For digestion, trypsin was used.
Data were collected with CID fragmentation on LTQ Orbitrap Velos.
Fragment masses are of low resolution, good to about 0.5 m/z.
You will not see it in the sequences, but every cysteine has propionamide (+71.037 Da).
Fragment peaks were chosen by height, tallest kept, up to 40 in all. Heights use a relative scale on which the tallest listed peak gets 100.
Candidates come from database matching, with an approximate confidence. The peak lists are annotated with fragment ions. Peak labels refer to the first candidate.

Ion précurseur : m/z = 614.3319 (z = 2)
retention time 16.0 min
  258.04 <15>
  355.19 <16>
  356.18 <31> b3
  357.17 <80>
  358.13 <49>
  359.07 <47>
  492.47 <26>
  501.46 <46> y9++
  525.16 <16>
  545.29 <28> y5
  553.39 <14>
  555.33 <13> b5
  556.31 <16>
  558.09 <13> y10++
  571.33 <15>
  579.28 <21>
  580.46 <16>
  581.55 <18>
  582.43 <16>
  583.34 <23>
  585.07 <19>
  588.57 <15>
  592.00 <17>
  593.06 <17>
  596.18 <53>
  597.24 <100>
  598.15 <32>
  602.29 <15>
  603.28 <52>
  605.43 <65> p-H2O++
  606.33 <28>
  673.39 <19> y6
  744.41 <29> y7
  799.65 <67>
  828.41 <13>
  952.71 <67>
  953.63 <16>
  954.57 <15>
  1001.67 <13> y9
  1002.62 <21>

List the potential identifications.
LIEQAKGPDEK (confidence 99%)

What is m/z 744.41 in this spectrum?
m/z 744.41 is identified as y7, representing the last 7 residues (AKGPDEK), charge 1+.